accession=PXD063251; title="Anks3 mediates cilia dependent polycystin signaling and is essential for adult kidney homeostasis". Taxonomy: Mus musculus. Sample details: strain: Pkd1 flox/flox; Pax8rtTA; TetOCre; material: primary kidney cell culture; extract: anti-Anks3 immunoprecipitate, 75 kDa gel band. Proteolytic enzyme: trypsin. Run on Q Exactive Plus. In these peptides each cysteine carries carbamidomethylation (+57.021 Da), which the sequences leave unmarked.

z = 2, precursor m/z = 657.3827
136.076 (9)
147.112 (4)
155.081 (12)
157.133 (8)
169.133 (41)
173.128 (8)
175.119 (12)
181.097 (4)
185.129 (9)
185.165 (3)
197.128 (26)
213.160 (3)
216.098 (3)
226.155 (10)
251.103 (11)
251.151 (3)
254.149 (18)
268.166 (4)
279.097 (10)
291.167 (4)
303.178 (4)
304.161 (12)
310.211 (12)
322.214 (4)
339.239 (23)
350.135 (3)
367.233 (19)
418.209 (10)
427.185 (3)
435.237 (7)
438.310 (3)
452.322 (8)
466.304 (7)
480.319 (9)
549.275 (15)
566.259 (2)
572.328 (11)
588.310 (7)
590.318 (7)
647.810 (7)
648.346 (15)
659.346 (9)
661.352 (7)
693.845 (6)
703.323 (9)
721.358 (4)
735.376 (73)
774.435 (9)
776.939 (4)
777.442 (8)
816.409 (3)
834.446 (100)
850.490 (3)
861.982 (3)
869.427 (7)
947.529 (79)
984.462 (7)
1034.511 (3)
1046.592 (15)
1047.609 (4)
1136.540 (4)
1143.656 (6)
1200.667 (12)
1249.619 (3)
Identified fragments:
y1 +R	175.119
y3 +PY	435.237
y4 +N	549.275
y5 +V	648.346
y6 +S	735.376
y7 +V	834.446
y8 +L	947.529
y9 +V	1046.592
y10 +P	1143.656
y10++	572.328
y11 +G	1200.667
b3 +IGP	268.166
b4 +V	367.233
b5 +L	480.319
y3-NH3	418.209
a4	339.239
a5	452.322
internal GP	155.081
internal PV-CO	169.133
internal VL-CO	185.165
internal PV	197.128
internal VL	213.160
internal GPV	254.149
internal PVL	310.211
imm Y	136.076
Candidate: IGPVLVSVNPYR
How sure: 99%
Modified residues: none | Calculated monoisotopic mass: 1312.7503 Da | Mass error: +0.4 ppm | Bond coverage: 10 of 11 | Protein match: Unconventional myosin-Ic (Myo1c, Q9WTI7) | Position in protein: 80-91 | Species: Mus musculus | Precursor neutral mass: 1312.751 Da | Termini: one end was not made by the enzyme | Order not shown by the fragments: P10-Y11